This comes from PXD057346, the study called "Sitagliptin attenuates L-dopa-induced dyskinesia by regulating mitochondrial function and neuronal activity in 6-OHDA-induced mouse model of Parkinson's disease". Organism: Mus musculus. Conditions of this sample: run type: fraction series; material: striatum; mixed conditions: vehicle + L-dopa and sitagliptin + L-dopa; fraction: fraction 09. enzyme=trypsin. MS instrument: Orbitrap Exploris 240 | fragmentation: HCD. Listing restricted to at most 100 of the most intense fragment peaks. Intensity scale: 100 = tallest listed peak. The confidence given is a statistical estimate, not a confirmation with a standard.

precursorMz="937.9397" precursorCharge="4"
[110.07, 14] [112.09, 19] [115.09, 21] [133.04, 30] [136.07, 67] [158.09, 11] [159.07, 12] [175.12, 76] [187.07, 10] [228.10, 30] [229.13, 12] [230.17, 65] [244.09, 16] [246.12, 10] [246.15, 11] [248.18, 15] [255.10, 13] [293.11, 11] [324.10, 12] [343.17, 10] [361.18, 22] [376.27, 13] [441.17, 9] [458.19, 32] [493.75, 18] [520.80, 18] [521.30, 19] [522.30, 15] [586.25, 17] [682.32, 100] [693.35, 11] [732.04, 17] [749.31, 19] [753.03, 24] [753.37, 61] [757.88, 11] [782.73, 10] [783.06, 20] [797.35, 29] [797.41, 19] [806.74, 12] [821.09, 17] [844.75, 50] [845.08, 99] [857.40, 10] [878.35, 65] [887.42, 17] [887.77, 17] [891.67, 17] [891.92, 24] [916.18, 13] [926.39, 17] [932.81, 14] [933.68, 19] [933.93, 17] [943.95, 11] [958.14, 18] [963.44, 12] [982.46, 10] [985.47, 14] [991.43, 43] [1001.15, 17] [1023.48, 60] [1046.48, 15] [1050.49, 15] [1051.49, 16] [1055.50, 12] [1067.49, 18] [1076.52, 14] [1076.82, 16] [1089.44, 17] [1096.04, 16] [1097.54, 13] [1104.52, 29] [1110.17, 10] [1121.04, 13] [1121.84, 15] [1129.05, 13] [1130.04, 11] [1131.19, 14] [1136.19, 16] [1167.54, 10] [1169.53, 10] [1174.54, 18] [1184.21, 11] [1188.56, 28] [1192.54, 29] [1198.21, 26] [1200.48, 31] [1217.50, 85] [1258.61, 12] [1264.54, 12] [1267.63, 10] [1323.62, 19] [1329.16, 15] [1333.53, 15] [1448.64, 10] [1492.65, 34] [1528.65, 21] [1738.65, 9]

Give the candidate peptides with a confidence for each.
ADRDQYELLC[Carbamidomethyl]LDNTRK[TMT6plex]PVDQYEDC[Carbamidomethyl]YLAR (prob. 99%)

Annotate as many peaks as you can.
imm R-NH3 = 112.09; imm C(cam) = 133.04; imm Y = 136.07; y1-NH3 = 158.09; a2 = 159.07; y1 = 175.12; b2 = 187.07; y2-NH3 = 229.13; tag ion = 230.17; y2 = 246.15; b3 = 343.17; b4-NH3 = 441.17; b4 = 458.19; y4 = 522.30; b5 = 586.25; y5 = 682.32; b6 = 749.31; y16^3+ = 753.03; y16^3+ M+1 = 753.37; y6 = 797.35; b19^3+ = 844.75; b19^3+ M+1 = 845.08; b7 = 878.35; y7 = 926.39; prec-NH3^4+ = 933.68; prec-NH3^4+ M+1 = 933.93; a8 = 963.44; b8 = 991.43; a9 = 1076.52; y8 = 1089.44; b9 = 1104.52; y16^2+ = 1129.05; y25^3+ = 1136.19; y9-NH3 = 1200.48; y9 = 1217.50; b10 = 1264.54; b12 = 1492.65; y12 = 1528.65

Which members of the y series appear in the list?
y1, y2, y4, y5, y6, y7, y8, y9, y12, y16 and y25.

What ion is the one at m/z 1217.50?
At m/z 1217.50 the ion is y9, which denotes the last 9 residues (QYEDCYLAR), charge 1+.